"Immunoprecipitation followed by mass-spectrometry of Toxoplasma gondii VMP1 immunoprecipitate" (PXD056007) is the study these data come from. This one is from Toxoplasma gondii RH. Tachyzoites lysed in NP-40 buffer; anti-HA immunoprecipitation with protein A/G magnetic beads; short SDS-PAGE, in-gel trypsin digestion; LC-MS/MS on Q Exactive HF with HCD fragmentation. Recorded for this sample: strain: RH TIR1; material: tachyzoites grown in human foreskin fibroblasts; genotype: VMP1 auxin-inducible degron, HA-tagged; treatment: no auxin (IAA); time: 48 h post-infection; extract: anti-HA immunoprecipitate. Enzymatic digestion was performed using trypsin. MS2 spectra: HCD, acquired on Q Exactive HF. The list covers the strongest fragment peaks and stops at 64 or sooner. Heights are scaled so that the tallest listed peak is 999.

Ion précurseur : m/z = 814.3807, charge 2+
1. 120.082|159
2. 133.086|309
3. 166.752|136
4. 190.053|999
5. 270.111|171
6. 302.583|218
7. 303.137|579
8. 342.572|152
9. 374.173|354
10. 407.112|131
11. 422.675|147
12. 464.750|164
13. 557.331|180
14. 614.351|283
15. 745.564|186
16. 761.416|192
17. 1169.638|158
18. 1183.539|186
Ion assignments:
557.331  y5
614.351  y6
761.416  y7
1183.539  y10
190.053  b1
303.137  b2
374.173  b3
270.111  internal GPD
120.082  imm(F)
Proposed sequence: (ac)-M(ox)LAADC(cam)FFGPDVVK, very high
Chemical formula: C73H110N16O22S2 | Error: +2.9 ppm | Explained intensity: 66% | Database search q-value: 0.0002 | Species: Toxoplasma gondii | Observed mass: 1626.747 Da | Residues whose order the peaks leave open: D5-F7, P10-K14